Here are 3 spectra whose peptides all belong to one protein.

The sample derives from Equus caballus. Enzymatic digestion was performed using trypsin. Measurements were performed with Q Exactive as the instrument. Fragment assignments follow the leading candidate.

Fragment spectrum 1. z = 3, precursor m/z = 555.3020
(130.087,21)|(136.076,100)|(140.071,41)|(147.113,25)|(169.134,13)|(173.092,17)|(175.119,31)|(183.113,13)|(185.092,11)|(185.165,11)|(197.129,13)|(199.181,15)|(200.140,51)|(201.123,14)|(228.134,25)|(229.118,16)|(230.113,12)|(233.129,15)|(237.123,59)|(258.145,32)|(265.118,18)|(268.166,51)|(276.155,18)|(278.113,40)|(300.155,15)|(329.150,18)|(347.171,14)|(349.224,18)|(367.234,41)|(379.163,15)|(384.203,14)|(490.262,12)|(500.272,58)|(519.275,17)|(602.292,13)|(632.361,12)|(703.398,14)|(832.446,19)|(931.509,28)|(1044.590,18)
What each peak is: y1 +K 147.113, y2 +Q[+0.9840] 276.155, y4 +KD 519.275, y5 +L 632.361, y6 +A 703.398, y8 +VE 931.509, y9 +I 1044.590, b3 +GAT 230.113, y1-NH3 130.087, y2-H2O 258.145, b6-H2O 602.292, p++ 832.446, internal-VEA 300.155, internal-TYN 379.163, Imm-Y 136.076
Proposed sequence: GATYNIIVEALKDQ[+0.9840]K
Reliability: 99%

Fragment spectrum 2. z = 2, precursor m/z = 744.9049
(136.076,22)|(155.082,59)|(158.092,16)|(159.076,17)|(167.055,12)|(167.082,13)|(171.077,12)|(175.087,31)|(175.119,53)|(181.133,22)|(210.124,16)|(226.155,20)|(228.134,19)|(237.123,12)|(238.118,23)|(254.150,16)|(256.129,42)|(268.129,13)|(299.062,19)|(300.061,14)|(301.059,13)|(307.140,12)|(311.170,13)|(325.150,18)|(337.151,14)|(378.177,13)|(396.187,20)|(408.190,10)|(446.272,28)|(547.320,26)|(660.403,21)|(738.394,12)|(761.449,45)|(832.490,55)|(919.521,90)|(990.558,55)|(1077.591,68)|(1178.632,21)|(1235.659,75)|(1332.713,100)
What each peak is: y1 +R 175.119, y4 +GLT 446.272, y5 +T 547.320, y6 +L 660.403, y7 +T 761.449, y8 +A 832.490, y9 +S 919.521, y10 +A 990.558, y11 +S 1077.591, y12 +T 1178.632, y13 +G 1235.659, y14 +P 1332.713, b2 +[+57.0215]-VP 254.150, b3 +G 311.170, y1-NH3 158.092, a2 226.155, internal-PG 155.082, internal-GT 159.076, internal-PGT-H2O 238.118, internal-PGT 256.129
Proposed sequence: [+57.0215]-VPGTSASATLTGLTR
Reliability: 85%

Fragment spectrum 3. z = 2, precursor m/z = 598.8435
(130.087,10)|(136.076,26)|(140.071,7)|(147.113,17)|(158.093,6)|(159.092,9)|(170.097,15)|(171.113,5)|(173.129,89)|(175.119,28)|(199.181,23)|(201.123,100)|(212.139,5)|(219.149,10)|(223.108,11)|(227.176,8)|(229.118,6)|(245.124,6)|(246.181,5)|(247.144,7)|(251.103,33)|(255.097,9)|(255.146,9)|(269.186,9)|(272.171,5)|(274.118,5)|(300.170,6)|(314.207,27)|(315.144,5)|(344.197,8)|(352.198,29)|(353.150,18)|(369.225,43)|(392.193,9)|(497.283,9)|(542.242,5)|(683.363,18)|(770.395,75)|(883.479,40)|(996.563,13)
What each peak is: y1 +R 175.119, y2 +P 272.171, y3 +P 369.225, y4 +Q 497.283, y5 +W 683.363, y6 +S 770.395, y7 +I 883.479, y8 +L 996.563, b2 +SL 201.123, b3 +L 314.207, y1-NH3 158.093, y2-NH3 255.146, y3-NH3 352.198, a2 173.129, internal-LL-CO 199.181, internal-LL 227.176, internal-SW 274.118, internal-WQ 315.144, Imm-W 159.092
Proposed sequence: SLLISWQPPR
Reliability: 99%

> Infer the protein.
Fibronectin (FN1, Q28377).